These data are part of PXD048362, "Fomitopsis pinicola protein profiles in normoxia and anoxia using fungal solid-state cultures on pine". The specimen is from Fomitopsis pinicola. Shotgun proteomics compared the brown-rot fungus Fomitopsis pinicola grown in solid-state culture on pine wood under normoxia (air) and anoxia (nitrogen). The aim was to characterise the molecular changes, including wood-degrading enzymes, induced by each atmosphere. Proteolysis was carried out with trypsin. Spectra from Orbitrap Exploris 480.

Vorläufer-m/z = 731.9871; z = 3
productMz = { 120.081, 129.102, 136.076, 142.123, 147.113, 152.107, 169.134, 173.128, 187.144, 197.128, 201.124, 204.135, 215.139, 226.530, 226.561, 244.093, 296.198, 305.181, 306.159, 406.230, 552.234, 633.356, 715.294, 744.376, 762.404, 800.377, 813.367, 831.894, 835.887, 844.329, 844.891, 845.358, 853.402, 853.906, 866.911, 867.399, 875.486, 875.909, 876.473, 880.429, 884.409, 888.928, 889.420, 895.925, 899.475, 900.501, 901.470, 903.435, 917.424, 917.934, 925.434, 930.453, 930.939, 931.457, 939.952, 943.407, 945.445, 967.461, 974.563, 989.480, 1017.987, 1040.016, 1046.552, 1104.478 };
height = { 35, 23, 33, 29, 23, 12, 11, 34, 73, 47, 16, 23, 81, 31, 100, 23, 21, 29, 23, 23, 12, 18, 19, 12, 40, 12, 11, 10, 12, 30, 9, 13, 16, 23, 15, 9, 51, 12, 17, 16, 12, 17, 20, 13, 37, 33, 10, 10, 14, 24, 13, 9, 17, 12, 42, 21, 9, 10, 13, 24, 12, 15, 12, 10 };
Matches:
#1 NYQHGGLNYGFVEYMDMR, probability 90%
Mods: none
Share of listed intensity explained: 14%
Cleavages seen: 7 of 17
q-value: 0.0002
Precursor neutral mass: 2192.939 Da
Stretches of unproven order: N1-N8, Y9-G10, M15-D16, M17-R18
Fragment matches: 120.081: imm(F) | 136.076: imm(Y) | 306.159: y2 | 552.234: y4 | 715.294: y5 | 813.367: b14-NH3 2+ | 844.329: y6 | 884.409: b8 | 943.407: y7 | 1104.478: b10